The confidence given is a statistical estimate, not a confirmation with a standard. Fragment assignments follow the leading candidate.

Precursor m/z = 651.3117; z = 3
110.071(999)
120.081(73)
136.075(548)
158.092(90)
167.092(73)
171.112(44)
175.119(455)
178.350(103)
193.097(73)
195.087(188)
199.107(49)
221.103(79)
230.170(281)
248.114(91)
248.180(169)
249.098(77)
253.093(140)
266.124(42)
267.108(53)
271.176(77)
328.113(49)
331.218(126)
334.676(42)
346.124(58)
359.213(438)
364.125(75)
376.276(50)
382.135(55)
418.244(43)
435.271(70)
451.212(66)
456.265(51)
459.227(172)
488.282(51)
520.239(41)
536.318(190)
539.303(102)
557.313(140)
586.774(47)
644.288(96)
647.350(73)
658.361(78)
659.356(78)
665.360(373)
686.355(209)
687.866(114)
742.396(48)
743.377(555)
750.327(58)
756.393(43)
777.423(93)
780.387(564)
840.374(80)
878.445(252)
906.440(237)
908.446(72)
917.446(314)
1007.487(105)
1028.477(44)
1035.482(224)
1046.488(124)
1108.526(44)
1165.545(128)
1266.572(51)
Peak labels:
175.119,y1
435.271,y3
536.318,y4
665.360,y5
780.387,y6
917.446,y7
459.227,y7^2
1046.488,y8
1266.572,y10
359.213,b1
456.265,b2
557.313,b3
686.355,b4
743.377,b5
906.440,b6
1035.482,b7
586.774,b8^2
644.288,b9^2
158.092,y1-NH3
271.176,y2-NH3
418.244,y3-NH3
647.350,y5-H2O
1028.477,y8-H2O
539.303,b3-H2O
750.327,b11-H2O^2
331.218,a1
658.361,a4
878.445,a6
1007.487,a7
171.112,int. PT-CO
199.107,int. PT
249.098,int. EH-H2O
253.093,int. HD
267.108,int. EH
328.113,int. DET-H2O
346.124,int. DET
364.125,int. EHD-H2O
382.135,int. EHD
110.071,immonium H
120.081,immonium F
136.075,immonium Y
230.170,whole tag
Peptide: [TMT6plex]-EPTEGYEHDETFLR
Match confidence: firm, 99%
PTMs: a TMT 6/10/11-plex tag on the N-terminus
Formula: C83[13C]4H127N20[15N]O30
Cleavages seen: 12 of 13
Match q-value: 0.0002
Protein match: Multifunctional methyltransferase subunit TRM112-like protein (Trmt112, Q9DCG9)
Location: 69-82
Organism: Mus musculus

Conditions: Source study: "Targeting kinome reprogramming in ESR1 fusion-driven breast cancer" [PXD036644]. The study covers Homo sapiens and Mus musculus. Recorded for this sample: material: patient-derived xenograft tumor; clinical group: ER-positive breast cancer; fraction: 04. Cleavage enzyme: trypsin. The spectra come from LTQ Orbitrap, and fragmentation was by HCD.